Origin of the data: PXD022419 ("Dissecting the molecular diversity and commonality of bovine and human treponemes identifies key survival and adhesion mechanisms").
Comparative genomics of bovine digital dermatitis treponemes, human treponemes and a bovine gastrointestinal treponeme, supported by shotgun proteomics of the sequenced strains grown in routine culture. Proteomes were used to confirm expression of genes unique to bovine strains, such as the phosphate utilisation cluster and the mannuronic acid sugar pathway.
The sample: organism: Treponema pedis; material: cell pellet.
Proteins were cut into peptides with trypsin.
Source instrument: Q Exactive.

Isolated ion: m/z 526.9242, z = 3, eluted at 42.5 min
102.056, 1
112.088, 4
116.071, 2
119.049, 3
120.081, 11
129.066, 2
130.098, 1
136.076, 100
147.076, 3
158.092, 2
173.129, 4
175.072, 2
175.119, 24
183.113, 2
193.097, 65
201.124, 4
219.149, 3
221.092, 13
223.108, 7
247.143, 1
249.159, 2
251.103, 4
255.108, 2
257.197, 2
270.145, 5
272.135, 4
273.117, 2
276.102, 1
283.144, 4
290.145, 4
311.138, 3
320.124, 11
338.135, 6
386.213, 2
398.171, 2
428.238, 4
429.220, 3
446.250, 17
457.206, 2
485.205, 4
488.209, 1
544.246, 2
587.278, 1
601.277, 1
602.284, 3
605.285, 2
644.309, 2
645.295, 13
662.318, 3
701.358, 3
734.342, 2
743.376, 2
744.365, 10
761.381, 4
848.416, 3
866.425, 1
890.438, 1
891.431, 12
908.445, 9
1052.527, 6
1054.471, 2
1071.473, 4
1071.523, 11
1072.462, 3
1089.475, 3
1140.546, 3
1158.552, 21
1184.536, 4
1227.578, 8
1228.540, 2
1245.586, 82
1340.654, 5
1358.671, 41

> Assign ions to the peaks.
y1 +R = 175.12 | y2 +D = 290.15 | y3 +R = 446.25 | y5 +TD = 662.32 | y6 +V = 761.38 | y8 +YF = 1071.52 | y9 +S = 1158.55 | y10 +S = 1245.59 | y11 +I = 1358.67 | b2 +GY = 221.09 | y1-NH3 = 158.09 | y2-H2O = 272.14 | y2-NH3 = 273.12 | y3-H2O = 428.24 | y3-NH3 = 429.22 | y4-NH3 = 544.25 | y5-H2O = 644.31 | y5-NH3 = 645.30 | y6-H2O = 743.38 | y6-NH3 = 744.37 | y7-H2O = 890.44 | y7-NH3 = 891.43 | y9-H2O = 1140.55 | y10-H2O = 1227.58 | y11-H2O = 1340.65 | a2 = 193.10 | internal SS-CO = 147.08 | internal IS-CO = 173.13 | internal SS = 175.07 | internal IS-H2O = 183.11 | internal IS = 201.12 | internal FV-CO = 219.15 | internal SY-CO = 223.11 | internal FV = 247.14 | internal SY = 251.10 | internal YF-CO = 283.14 | internal YF = 311.14 | internal SSY-H2O = 320.12 | internal SSY = 338.14 | internal SYF = 398.17 | internal SSYF = 485.21 | internal TDRD = 488.21 | imm. R-NH3 = 112.09 | imm. F = 120.08 | imm. Y = 136.08

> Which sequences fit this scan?
GYISSYFVTDRDR [0.99]

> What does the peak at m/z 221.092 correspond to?
It is b2 at m/z 221.092: the first 2 residues (GY), charge 1+.

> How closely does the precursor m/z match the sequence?
With a calculated m/z of 526.9231, the error comes to +2.1 ppm.

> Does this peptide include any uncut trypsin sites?
Uncut after R11; total 1.

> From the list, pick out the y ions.
y1, y2, y3, y5, y6, y8, y9, y10 and y11.